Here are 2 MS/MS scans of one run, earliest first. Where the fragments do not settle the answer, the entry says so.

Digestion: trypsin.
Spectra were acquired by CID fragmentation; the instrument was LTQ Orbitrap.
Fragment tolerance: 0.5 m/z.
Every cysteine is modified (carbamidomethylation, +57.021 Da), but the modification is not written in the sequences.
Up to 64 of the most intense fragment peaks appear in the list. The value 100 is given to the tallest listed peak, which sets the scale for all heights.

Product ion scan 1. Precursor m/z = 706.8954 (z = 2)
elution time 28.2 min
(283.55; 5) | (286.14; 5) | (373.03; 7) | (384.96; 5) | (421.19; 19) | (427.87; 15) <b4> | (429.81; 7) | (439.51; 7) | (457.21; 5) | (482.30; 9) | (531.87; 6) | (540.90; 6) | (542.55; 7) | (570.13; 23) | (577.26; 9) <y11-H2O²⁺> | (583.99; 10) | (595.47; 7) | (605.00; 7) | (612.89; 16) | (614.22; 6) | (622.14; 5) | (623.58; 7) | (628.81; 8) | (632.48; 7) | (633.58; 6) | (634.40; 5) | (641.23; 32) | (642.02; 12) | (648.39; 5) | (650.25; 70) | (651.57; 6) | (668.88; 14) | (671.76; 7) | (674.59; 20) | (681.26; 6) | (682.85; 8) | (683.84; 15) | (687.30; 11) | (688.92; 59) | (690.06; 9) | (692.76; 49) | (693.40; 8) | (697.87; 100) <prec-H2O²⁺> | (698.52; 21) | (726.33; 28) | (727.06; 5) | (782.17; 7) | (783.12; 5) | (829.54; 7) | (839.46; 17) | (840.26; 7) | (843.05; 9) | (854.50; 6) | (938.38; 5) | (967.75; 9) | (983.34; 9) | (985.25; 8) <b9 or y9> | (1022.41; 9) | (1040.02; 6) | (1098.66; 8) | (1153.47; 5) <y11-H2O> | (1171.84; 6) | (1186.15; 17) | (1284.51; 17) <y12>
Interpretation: QLDADQSVKLPAK, 0.40; something unlisted, 0.60

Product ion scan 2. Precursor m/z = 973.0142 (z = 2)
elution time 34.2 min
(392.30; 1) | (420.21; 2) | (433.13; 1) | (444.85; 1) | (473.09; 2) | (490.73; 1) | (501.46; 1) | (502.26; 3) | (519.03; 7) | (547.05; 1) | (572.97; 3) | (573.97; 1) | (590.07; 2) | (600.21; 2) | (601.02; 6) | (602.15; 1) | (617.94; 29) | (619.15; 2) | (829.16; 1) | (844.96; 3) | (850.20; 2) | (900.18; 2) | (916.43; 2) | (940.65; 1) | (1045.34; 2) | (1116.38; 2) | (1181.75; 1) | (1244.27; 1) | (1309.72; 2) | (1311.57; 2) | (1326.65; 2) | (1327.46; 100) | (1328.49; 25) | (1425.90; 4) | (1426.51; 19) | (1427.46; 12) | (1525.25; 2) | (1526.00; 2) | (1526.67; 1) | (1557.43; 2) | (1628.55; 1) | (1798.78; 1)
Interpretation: unassigned